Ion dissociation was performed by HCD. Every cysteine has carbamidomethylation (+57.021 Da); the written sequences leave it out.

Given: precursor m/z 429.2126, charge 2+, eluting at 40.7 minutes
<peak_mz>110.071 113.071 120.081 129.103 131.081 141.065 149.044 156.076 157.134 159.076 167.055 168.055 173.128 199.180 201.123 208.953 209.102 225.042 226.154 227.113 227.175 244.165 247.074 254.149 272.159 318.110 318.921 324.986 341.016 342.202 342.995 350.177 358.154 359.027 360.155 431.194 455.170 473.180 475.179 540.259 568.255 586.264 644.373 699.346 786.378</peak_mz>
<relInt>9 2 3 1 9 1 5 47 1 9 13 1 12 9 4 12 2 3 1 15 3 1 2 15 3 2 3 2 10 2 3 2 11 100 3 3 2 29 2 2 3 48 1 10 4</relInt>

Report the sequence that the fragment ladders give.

Precursor (2+) at m/z 429.2126: neutral mass 856.411 Da.

The y series is read from the C-terminus and starts from water plus a proton (19.018):
y1 156.076: +137.058 = H
y2 227.113: +71.037 = A
y3 358.154: +131.041 = M
y4 473.180: +115.026 = D
y5 586.264: +113.084 = L/I
y6 699.346: +113.082 = L/I
y7 786.378: +87.032 = S
Delta (MH+ - last y): 71.04 = A

b series (read from the N-terminus; start 1.007, a proton):
b2 159.076: +158.069 = a gap that fits A + S, or G + T (order open)
b3 272.159: +113.083 = L/I

Matched peptide: ASILDMAH. Calculated mass: 856.411 Da. The ladders do not distinguish L from I.

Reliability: high
Assignments:
- imm. H, 110.071
- a2+, 131.081
- b2-H2O+, 141.065
- y1+, 156.076
- b2+, 159.076
- internal SI-CO, 173.128
- internal IL-CO, 199.180
- internal SI, 201.123
- y2-H2O+, 209.102
- y2+, 227.113
- internal IL, 227.175
- a3+, 244.165
- internal DM, 247.074
- b3-H2O+, 254.149
- b3+, 272.159
- internal DMA, 318.110
- internal ILD, 342.202
- y6++, 350.177
- y3+, 358.154
- internal LDM, 360.155
- internal LDMA, 431.194
- y4-H2O+, 455.170
- y4+, 473.180
- y5-H2O+, 568.255
- y5+, 586.264
- y6+, 699.346
- y7+, 786.378